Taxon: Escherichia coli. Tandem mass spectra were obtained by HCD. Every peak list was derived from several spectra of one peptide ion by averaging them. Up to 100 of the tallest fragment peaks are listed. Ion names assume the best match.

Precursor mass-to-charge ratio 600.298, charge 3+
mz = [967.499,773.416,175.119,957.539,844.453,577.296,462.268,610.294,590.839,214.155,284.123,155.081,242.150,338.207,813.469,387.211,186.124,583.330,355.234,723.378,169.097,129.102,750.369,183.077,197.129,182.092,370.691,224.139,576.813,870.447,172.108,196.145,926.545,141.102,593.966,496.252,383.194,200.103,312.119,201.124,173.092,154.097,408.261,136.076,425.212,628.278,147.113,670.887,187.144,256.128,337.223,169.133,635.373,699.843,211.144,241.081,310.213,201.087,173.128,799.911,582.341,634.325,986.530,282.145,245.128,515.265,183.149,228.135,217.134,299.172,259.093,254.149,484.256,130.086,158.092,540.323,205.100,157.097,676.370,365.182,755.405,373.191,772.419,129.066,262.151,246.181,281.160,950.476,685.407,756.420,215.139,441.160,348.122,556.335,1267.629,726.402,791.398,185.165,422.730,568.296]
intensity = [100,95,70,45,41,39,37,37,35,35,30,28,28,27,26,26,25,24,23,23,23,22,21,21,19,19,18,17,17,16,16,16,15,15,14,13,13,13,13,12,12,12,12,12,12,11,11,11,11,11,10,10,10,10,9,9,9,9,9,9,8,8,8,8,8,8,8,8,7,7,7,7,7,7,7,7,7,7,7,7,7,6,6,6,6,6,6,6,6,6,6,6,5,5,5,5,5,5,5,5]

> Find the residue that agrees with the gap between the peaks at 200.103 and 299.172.
The interval measures 99.069 and matches valine (V), residue mass 99.068.

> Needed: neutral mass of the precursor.
By the relation M = (m/z − 1.00728) × 3, M is 1797.872 Da.

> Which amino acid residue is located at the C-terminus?
Arginine, written R.

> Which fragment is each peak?
175.119 [y1], 262.151 [y2], 425.212 [y3], 496.252 [y4], 610.294 [y5], 723.378 [y6], 870.447 [y7], 967.499 [y8], 484.256 [y8²⁺], 200.103 [b2], 299.172 [b3], 158.092 [y1-NH3], 245.128 [y2-NH3], 950.476 [y8-NH3], 568.296 [y9-H2O²⁺], 791.398 [y13-H2O²⁺], 182.092 [b2-H2O], 183.077 [b2-NH3], 281.160 [b3-H2O], 282.145 [b3-NH3], 383.194 [b4-NH3], 628.278 [b6-H2O], 172.108 [a2], 348.122 [TMD internal], 136.076 [imm. Y]

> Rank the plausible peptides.
* QAVTMDK(+58.01)PFLNAYSR (confidence 99%)

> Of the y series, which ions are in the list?
y1, y2, y3, y4, y5, y6, y7 and y8.

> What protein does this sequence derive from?
Malate synthase A (aceB, P08997), residues 299 to 313.

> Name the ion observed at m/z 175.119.
The identity of the m/z 175.119 peak is y1: the last residue (R), charge 1+.

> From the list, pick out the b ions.
b2 and b3.